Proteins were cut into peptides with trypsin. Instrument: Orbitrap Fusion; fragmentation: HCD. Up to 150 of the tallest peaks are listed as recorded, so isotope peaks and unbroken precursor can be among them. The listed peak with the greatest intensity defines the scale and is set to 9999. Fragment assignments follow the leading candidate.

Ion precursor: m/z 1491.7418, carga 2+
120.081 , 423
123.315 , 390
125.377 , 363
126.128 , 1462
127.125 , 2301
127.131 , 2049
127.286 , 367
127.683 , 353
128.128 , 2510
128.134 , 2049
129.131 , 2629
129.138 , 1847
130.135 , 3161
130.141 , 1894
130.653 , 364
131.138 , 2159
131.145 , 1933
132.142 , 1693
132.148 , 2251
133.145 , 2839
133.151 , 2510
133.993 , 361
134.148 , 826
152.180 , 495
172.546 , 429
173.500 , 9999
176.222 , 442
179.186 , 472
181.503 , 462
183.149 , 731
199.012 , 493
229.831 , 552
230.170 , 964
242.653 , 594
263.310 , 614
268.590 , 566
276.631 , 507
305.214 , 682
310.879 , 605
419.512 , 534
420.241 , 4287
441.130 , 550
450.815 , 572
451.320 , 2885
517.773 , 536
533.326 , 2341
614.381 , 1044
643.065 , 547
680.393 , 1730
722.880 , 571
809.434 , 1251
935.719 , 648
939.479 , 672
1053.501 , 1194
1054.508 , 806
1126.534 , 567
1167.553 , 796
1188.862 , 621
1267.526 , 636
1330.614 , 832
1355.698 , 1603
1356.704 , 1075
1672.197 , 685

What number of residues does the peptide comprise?
Residue count: 20.

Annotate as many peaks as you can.
m/z 451.320: y1 +K[TMTpro]
m/z 614.381: y2 +Y
m/z 1355.698: y9
m/z 420.241: b1 +[TMTpro]-D
m/z 533.326: b2 +I
m/z 680.393: b3 +F
m/z 809.434: b4 +E
m/z 1053.501: b6 +ED
m/z 1167.553: b7 +N
m/z 1330.614: b8 +Y
m/z 120.081: imm F
m/z 305.214: cleaved tag
m/z 126.128: reporter ion
m/z 127.125: reporter ion
m/z 127.131: reporter ion
m/z 128.128: reporter ion
m/z 128.134: reporter ion
m/z 129.131: reporter ion
m/z 129.138: reporter ion
m/z 130.135: reporter ion
m/z 130.141: reporter ion
m/z 131.138: reporter ion
m/z 131.145: reporter ion
m/z 132.142: reporter ion
m/z 132.148: reporter ion
m/z 133.145: reporter ion
m/z 133.151: reporter ion
m/z 134.148: reporter ion
m/z 1054.508: b6 isotope
m/z 1356.704: y9 isotope

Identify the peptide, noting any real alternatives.
[TMTpro]-DIFEEDNYSPIPIGSEEEYK[TMTpro] (confidence 0.99)

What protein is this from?
Exocyst complex component 6 (Exoc6, O54923), residues 438 to 457.